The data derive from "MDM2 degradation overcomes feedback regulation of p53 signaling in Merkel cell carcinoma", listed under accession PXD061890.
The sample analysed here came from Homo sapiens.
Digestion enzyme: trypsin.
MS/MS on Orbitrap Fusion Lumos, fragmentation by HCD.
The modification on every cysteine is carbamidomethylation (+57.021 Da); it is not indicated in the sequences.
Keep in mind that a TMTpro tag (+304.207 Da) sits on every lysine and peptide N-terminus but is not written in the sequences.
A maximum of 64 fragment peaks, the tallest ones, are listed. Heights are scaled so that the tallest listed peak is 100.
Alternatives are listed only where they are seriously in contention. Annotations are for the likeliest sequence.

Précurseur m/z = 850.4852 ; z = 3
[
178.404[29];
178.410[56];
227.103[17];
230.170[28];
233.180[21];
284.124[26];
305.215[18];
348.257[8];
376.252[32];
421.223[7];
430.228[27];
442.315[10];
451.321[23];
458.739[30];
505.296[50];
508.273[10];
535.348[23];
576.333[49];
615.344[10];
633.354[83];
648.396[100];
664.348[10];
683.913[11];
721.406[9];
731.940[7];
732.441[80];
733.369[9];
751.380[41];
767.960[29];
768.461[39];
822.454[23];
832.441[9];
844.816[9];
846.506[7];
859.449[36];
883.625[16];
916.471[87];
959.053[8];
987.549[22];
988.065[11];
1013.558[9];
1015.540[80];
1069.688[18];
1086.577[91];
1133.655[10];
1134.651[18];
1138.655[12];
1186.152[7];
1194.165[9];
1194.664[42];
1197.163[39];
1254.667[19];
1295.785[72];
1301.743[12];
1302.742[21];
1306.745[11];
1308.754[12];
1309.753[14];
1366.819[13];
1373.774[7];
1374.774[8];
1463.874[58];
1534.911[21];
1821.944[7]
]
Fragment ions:
- 648.396: y6²⁺
- 1086.577: b9
- 916.471: b7
- 633.354: b4
- 732.441: y8²⁺
- 1015.540: b8
- 1295.785: y6
- 1463.874: y8
- 505.296: b2
- 576.333: b3
- 768.461: y9²⁺ isotope
- 859.449: b6
- 376.252: b1
- 767.960: y9²⁺
- 284.124: internal GPE
- 451.321: y1
- 535.348: y4²⁺
- 987.549: a8
- 1534.911: y9
- 1254.667: b11
- 305.215: intact tag
- 1069.688: y4
- 227.103: internal PE
- 883.625: y2
- 1366.819: y7
- 683.913: y7²⁺
- 615.344: b4-H2O
- 442.315: y2²⁺
- 844.816: precursor-NH3³⁺
- 959.053: y13²⁺
- 348.257: a1
Candidate: AEAGPEGVAPAPEGEKK
How sure: 0.99
Next best: n/a
Modified residues: only the fixed ones; Elemental formula: C94[13C]21H188N22[15N]6O35; Error: +0.8 ppm; Intensity explained: 67%; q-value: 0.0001; Source protein: Hypoxia up-regulated protein 1 (HYOU1, Q9Y4L1); Location: 670-686; Species: Homo sapiens; Stretches of unproven order: P5-E6, P12-E13, G14-E15